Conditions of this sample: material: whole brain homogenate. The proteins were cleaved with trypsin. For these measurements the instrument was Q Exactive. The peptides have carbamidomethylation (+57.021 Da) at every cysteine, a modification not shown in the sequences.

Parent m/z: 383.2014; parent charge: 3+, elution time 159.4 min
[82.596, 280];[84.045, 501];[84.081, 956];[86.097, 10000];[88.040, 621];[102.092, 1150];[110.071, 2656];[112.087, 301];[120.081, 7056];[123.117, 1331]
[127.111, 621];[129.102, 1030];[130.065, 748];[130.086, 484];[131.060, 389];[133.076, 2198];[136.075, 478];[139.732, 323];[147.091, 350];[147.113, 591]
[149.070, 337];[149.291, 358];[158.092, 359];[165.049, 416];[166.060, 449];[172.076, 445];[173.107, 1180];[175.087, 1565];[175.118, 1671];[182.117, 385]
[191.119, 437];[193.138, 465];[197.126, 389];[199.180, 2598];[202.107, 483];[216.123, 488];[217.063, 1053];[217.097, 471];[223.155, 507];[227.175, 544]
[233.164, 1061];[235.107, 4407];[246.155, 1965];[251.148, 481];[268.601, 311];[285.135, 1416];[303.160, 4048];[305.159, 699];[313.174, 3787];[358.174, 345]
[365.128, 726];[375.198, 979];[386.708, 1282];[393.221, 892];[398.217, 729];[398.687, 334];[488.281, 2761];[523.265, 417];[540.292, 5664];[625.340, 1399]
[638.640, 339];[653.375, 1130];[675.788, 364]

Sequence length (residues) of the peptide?
Peptide length = 9 residues.

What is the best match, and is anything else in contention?
DFLFHIEAR (99%)

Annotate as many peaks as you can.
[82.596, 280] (?);[84.045, 501] (imm(E-18));[84.081, 956] (?);[86.097, 10000] (imm(L/I));[88.040, 621] (a1);[102.092, 1150] (?);[110.071, 2656] (imm(H));[112.087, 301] (imm(R-17));[120.081, 7056] (imm(F));[123.117, 1331] (?)
[127.111, 621] (?);[129.102, 1030] (?);[130.065, 748] (?);[130.086, 484] (?);[131.060, 389] (?);[133.076, 2198] (?);[136.075, 478] (?);[139.732, 323] (?);[147.091, 350] (?);[147.113, 591] (?)
[149.070, 337] (?);[149.291, 358] (?);[158.092, 359] (y1-17);[165.049, 416] (?);[166.060, 449] (?);[172.076, 445] (?);[173.107, 1180] (?);[175.087, 1565] (?);[175.118, 1671] (y1);[182.117, 385] (?)
[191.119, 437] (?);[193.138, 465] (?);[197.126, 389] (?);[199.180, 2598] (?);[202.107, 483] (?);[216.123, 488] (?);[217.063, 1053] (?);[217.097, 471] (?);[223.155, 507] (int. HI-28);[227.175, 544] (?)
[233.164, 1061] (?);[235.107, 4407] (a2);[246.155, 1965] (y2);[251.148, 481] (int. HI);[268.601, 311] (?);[285.135, 1416] (int. FH);[303.160, 4048] (?);[305.159, 699] (?);[313.174, 3787] (y5^2);[358.174, 345] (b3-18)
[365.128, 726] (?);[375.198, 979] (y3);[386.708, 1282] (y6^2);[393.221, 892] (?);[398.217, 729] (int. LFH);[398.687, 334] (?);[488.281, 2761] (y4);[523.265, 417] (?);[540.292, 5664] (?);[625.340, 1399] (y5)
[638.640, 339] (?);[653.375, 1130] (?);[675.788, 364] (?)

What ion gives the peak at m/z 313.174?
The identity of the m/z 313.174 peak is y5^2: the last 5 residues (HIEAR), charge 2+.